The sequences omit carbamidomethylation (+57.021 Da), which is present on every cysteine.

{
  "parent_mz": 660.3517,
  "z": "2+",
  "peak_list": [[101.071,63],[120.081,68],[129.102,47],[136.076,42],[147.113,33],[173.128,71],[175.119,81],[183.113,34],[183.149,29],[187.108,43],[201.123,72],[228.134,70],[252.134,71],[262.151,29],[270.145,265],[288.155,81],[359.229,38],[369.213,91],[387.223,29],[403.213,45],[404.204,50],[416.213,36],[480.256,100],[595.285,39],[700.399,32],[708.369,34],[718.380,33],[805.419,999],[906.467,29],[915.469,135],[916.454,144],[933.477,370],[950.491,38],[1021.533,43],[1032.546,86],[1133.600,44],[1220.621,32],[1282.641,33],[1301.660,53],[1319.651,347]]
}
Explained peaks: 175.12 [y(1) +R]; 480.26 [y(4) +SAF]; 595.29 [y(5) +D]; 708.37 [y(6) +L]; 805.42 [y(7) +P]; 403.21 [y(7)^2+]; 933.48 [y(8) +Q]; 1032.55 [y(9) +V]; 1133.60 [y(10) +T]; 1220.62 [y(11) +S]; 187.11 [b(2) +VS]; 288.16 [b(3) +T]; 387.22 [b(4) +V]; 915.47 [y(8)-H2O]; 916.45 [y(8)-NH3]; 270.15 [b(3)-H2O]; 369.21 [b(4)-H2O]; 359.23 [a(4)]; 173.13 [TV-CO internal]; 183.11 [TV-H2O internal]; 201.12 [TV internal]; 228.13 [VQ internal]; 416.21 [STVQ internal]; 101.07 [immonium Q]; 120.08 [immonium F]
Assignment: VSTVQPLDSAFR [confident]
Mods: none
Monoisotopic mass: 1318.6881 Da
Precursor error: +0.6 ppm
Share of listed intensity explained: 77%
Cleavages seen: 9 of 11
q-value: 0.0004
Precursor neutral mass: 1318.689 Da
Residues the ladder does not order: S9-F11

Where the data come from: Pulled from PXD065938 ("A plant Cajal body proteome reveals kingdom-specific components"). Source species: Nicotiana benthamiana. Sample details: material: leaf nuclear fractions and isolated Cajal bodies; extract: fluorescence-activated sorted nuclei and particles, crosslink reversed; method: label-free, Orbitrap Exploris 480, top20 HCD; pooled peak list. Digestion: trypsin. These are deconvoluted peaks, so an ion of higher charge, the precursor included, can appear at its 1+ m/z.